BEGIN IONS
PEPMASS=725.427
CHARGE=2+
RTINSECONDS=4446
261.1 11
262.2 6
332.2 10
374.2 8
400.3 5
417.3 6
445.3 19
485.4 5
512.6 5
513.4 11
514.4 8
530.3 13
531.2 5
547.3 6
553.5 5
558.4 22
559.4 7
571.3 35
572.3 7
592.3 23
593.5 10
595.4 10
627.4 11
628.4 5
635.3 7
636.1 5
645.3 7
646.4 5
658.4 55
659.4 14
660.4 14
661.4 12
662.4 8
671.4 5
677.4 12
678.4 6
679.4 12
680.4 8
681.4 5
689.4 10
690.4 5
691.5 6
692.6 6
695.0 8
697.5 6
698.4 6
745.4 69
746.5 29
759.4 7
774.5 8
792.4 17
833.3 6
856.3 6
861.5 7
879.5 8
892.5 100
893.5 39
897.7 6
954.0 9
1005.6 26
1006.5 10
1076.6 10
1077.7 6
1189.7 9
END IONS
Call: LFLALFSSPLVSR (firm, 99%)
Modified residues: none
Chemical formula: C70H112N16O17
Theoretical neutral mass: 1448.8391 Da
Share of listed intensity explained: 67%
Backbone bonds with an ion: 8 of 12
Protein: Uncharacterized protein (TCDM_11776, V5B400)
Protein positions: 433-445
Order not fixed by the main ion series: L1-F2, P9-V11, S12-R13
Fragment matches:
  892.5 y8+
  745.4 y7+
  658.4 y6+
  893.5 y8+ isotope
  571.3 y5+
  746.5 y7+ isotope
  1005.6 y9+
  558.4 b5+
  445.3 b4+
  792.4 b7+
  659.4 y6+ isotope
  530.3 a5+
  677.4 a6+
  261.1 b2+
  1006.5 y9+ isotope
  595.4 y11++
  1076.6 y10+
  1189.7 y11+
  774.5 b7-H2O+
  374.2 b3+
  879.5 b8+
  861.5 b8-H2O+
  572.3 y5+ isotope
  559.4 b5+ isotope
  262.2 y2+
  1077.7 y10+ isotope
  417.3 a4+

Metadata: In terms of species, the sample is from Trypanosoma cruzi Dm28c. The sample: strain: Dm28c; treatment: pull-down bait TcSub2. Enzyme used for proteolysis: trypsin. The measurements were made on LTQ Orbitrap XL ETD. Expect fragment mass errors of up to 0.5 m/z.